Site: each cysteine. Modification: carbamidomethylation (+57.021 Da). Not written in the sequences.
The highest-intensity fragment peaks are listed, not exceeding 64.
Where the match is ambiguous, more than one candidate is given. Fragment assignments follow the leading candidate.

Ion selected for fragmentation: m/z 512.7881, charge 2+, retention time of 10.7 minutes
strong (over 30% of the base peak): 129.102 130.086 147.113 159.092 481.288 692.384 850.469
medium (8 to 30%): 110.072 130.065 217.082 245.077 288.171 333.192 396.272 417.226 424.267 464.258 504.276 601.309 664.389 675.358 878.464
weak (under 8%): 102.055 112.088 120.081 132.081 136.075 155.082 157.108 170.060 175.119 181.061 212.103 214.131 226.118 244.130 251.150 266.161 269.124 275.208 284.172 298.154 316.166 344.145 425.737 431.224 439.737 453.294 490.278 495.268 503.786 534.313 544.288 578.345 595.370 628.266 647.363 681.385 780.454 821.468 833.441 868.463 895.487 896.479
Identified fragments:
  147.113 y1
  333.192 y2
  544.288 y4
  601.309 y5
  868.463 y8
  214.131 b2
  424.267 b4
  481.288 b5
  578.345 b6
  692.384 b7
  878.464 b8
  439.737 b8^2
  129.102 y1-H2O
  130.086 y1-NH3
  316.166 y2-NH3
  464.258 b5-NH3
  675.358 b7-NH3
  431.224 b8-NH3^2
  396.272 a4
  453.294 a5
  664.389 a7
  850.469 a8
  503.786 precursor-H2O^2
  504.276 precursor-NH3^2
  155.082 internal GP
  212.103 internal PN
  269.124 internal GPN
  112.088 immonium R-NH3
  159.092 immonium W
Putative IDs: {"RGPLGPNWK": "confident"}
Mods: none
Calculated monoisotopic mass: 1023.5614 Da
Error: +0.2 ppm
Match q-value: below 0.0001
Measured neutral mass: 1023.562 Da

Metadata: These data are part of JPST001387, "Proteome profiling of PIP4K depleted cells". Biological source: Homo sapiens. Experimental condition: strain: U2OS; material: cells. enzyme=trypsin. Note that the instrument was Q Exactive.